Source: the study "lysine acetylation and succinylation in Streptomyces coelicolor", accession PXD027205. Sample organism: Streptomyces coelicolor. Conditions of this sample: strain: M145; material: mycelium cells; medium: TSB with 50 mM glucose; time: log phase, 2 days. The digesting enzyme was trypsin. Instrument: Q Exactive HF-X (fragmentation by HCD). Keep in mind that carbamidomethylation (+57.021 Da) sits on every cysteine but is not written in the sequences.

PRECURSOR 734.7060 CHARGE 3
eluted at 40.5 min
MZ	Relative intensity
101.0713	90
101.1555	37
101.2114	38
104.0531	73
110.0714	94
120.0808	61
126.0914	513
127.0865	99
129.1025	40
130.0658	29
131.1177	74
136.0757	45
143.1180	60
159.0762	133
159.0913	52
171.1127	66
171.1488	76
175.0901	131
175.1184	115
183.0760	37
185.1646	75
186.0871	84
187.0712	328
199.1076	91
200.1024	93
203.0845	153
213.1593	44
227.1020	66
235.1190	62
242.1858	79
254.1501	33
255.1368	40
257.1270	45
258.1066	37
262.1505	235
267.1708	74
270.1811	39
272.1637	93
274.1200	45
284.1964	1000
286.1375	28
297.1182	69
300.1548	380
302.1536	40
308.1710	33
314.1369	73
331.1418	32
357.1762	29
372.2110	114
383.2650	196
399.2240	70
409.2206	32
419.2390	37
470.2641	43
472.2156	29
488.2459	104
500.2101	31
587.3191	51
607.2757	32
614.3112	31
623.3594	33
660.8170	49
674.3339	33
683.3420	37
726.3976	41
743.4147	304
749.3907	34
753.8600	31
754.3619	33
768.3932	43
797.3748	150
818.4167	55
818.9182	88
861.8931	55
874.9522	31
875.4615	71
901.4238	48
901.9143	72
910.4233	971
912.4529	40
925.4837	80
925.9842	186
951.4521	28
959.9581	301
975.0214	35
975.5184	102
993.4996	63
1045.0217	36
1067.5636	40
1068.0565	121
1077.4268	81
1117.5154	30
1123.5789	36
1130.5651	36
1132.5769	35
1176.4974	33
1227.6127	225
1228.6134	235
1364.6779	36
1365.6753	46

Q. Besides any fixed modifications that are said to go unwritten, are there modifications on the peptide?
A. Yes. To be listed: acetylation on K2.

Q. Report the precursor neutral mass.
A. Evaluating 3 × (m/z − 1.00728) gives 2201.096 Da.

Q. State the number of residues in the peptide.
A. A total of 17 residues.

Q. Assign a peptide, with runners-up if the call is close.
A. IK(+42.01)VPESWWEFDVRPESR (confidence 99%)

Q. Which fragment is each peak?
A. b2 at 284.1964; y14²⁺ at 910.4233; imm. K(ac)-NH3 at 126.0914; y6 at 743.4147; y15²⁺ at 959.9581; y2 at 262.1505; b3 at 383.2650; y12²⁺ at 797.3748; y1 at 175.1184; y6²⁺ at 372.2110; y4 at 488.2459; int. PE-CO at 199.1076; int. K(+42.01)V-CO at 242.1858; b2-NH3 at 267.1708; int. PES at 314.1369; y14-NH3²⁺ at 901.9143; int. PE at 227.1020; imm. F at 120.0808; imm. K(ac) at 143.1180; y13²⁺ at 861.8931; imm. W at 159.0913; y10²⁺ at 660.8170; y14-H2O²⁺ at 901.4238; int. SW at 274.1200; int. K(+42.01)V at 270.1811; y11²⁺ iso1 at 754.3619; y11²⁺ at 753.8600; int. PESW at 500.2101; y9-NH3 at 1117.5154; y15-NH3²⁺ at 951.4521